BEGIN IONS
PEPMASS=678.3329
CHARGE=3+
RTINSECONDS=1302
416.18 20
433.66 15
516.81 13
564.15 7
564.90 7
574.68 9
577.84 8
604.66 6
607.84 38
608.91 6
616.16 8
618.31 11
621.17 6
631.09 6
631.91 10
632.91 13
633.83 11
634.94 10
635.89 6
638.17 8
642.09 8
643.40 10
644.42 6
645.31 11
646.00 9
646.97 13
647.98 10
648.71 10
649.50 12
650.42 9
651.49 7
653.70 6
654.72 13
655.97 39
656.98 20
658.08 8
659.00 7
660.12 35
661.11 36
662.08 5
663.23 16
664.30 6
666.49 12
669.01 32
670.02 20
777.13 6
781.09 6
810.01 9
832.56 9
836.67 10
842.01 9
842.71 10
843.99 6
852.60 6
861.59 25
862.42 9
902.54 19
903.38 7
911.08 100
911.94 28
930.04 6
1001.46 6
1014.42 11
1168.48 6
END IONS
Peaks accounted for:
m/z 618.31: y5
m/z 516.81: y8^2+
m/z 810.01: y13^2+
m/z 861.59: y14^2+
m/z 911.08: y15^2+
m/z 607.84: y15^3+
m/z 1001.46: b9
m/z 930.04: b16^2+
m/z 416.18: y3-NH3
m/z 574.68: y9^2+ or y14^3+
Rank 1: VIVCNTKQDNNWGKEER (99%)
PTMs: none | Molecular formula: C85H137N27O29S | Calculated monoisotopic mass: 2031.9796 Da | Precursor mass error: -1.4 ppm | Share of listed intensity explained: 27% | Bond coverage: 6 of 16 | Precursor neutral mass: 2031.977 Da

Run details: The biological source of the sample is Mus musculus. The study examines how deleting PERK changes the proteome of pulmonary artery smooth muscle cells carrying a BMPR2 mutation under hypoxia. Cells with conditional PERK knockout are compared with PERK-intact cells, all under hypoxia. Conditions of this sample: material: pulmonary artery smooth muscle cells; genotype: BMPR2 mutant, PERK conditional knockout; treatment: hypoxia. Digest: trypsin. Instrument for these spectra: Orbitrap Fusion ETD. Fragment tolerance: 0.5 m/z.